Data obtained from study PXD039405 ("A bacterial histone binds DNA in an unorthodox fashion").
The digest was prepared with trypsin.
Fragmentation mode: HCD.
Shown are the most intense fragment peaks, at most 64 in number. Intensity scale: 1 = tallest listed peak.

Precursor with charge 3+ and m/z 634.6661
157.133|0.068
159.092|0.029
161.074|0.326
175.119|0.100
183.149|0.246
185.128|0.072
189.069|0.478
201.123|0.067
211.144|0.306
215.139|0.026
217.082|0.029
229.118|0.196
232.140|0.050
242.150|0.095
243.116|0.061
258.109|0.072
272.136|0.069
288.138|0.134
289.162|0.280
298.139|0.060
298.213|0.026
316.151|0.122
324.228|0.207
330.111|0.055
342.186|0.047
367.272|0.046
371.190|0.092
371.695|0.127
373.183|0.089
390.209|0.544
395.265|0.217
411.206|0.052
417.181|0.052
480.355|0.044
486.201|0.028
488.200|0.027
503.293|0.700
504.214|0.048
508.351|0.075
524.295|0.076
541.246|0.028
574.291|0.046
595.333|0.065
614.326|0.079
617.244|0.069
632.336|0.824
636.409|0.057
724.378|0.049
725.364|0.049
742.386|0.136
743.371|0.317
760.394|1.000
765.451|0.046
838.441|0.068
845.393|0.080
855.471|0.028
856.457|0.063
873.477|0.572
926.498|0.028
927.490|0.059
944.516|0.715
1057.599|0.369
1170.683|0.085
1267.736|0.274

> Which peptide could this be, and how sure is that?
{"GMVESMPLLALQELTGGR": "near certain, 99%"}

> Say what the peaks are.
175.119 = y1, 232.140 = y2, 289.162 = y3, 390.209 = y4, 503.293 = y5, 632.336 = y6, 760.394 = y7, 873.477 = y8, 944.516 = y9, 1057.599 = y10, 1170.683 = y11, 1267.736 = y12, 189.069 = b2, 288.138 = b3, 417.181 = b4, 504.214 = b5, 845.393 = b8, 272.136 = y3-NH3, 373.183 = y4-NH3, 614.326 = y6-H2O, 742.386 = y7-H2O, 743.371 = y7-NH3, 371.695 = y7-H2O++, 855.471 = y8-H2O, 856.457 = y8-NH3, 926.498 = y9-H2O, 927.490 = y9-NH3, 486.201 = b5-H2O, 617.244 = b6-H2O, 161.074 = a2, 157.133 = internal LA-CO, 183.149 = internal PL-CO, 185.128 = internal LA, 201.123 = internal VE-CO, 211.144 = internal PL, 215.139 = internal LT, 217.082 = internal ES, 229.118 = internal VE, 242.150 = internal LQ, 258.109 = internal QE, 298.139 = internal VES-H2O, 298.213 = internal LLA, 316.151 = internal VES, 324.228 = internal PLL, 342.186 = internal MPL, 371.190 = internal LQE, 395.265 = internal PLLA, 508.351 = internal PLLAL, 636.409 = internal PLLALQ

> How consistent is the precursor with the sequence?
The deviation from the calculated m/z of 634.6656 is +0.7 ppm.

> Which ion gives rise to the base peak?
The identity of the m/z 760.394 peak is y7: the last 7 residues (QELTGGR), charge 1+.

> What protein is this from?
Electron transfer flavoprotein-ubiquinone oxidoreductase (etf-QO, Q6MPB3, Bdellovibrio bacteriovorus), residues 415 to 432.